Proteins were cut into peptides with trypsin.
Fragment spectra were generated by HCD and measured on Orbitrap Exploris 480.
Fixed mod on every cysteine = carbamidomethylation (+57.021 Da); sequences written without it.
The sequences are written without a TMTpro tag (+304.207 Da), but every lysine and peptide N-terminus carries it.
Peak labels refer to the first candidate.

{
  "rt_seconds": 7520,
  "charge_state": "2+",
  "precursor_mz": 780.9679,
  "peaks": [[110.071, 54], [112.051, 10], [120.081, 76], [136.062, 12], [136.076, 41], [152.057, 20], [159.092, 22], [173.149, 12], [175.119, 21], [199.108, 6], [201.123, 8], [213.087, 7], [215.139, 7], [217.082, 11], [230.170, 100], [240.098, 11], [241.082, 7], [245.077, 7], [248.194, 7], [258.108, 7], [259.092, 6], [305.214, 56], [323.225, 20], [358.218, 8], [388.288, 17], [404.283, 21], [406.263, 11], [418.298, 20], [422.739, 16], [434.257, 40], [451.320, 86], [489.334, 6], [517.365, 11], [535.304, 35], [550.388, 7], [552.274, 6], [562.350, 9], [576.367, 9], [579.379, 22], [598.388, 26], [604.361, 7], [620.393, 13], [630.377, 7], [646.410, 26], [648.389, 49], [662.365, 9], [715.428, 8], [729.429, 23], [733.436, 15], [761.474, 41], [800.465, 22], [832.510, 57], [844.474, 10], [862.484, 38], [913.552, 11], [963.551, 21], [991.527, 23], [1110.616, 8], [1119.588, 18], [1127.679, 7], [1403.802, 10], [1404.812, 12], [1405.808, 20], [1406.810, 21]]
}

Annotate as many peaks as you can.
451.32 -> y1 +K | 598.39 -> y2 +F | 729.43 -> y3 +M | 800.47 -> y4 +A | 913.55 -> y5 +L | 1127.68 -> y7 +TL | 434.26 -> b1 +E | 535.30 -> b2 +T | 648.39 -> b3 +L | 761.47 -> b4 +L | 832.51 -> b5 +A | 963.55 -> b6 +M | 1110.62 -> b7 +F | 630.38 -> b3-18 | 406.26 -> a1 | 620.39 -> a3 | 120.08 -> F immonium | 305.21 -> intact tag

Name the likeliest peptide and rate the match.
1) ETLLAMFK	99%